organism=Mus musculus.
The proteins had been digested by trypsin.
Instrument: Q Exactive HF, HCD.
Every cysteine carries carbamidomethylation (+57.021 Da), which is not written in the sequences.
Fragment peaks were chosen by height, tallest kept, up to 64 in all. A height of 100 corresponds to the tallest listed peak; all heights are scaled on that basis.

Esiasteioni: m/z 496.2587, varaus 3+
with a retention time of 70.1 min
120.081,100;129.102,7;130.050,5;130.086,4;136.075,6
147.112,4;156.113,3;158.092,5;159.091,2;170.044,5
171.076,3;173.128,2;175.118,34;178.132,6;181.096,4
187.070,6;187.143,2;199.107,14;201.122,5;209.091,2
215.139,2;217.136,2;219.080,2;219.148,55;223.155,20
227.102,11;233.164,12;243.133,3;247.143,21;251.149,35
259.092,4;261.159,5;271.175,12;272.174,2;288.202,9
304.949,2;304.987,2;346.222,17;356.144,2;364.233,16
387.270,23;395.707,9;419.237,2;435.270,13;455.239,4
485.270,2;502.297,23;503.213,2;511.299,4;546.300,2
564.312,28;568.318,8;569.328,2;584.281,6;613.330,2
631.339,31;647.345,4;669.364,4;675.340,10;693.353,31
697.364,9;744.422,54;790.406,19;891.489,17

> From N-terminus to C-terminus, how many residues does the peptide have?
12 residues in total.

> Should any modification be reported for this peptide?
No modification to report.

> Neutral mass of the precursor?
First m/z − 1.00728, then × 3: 1485.754 Da.

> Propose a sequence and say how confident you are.
HLIFGEPEEFIR (near certain)

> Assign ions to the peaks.
120.08 imm F
158.09 y1-NH3
175.12 y1
187.07 GE internal
199.11 EP-CO internal
209.09 EP-H2O internal
223.16 a2
227.10 EP internal
233.16 IF-CO internal
251.15 b2
259.09 EE internal
261.16 IF internal
271.18 y2-NH3
288.20 y2
346.22 b3-H2O
356.14 EPE internal
364.23 b3
395.71 y6++
435.27 y3
503.21 PEEF internal
511.30 b4
546.30 y4-H2O
564.31 y4
568.32 b5
669.36 a6
675.34 y5-H2O
693.35 y5
697.36 b6
790.41 y6

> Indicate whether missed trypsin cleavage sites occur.
There are none.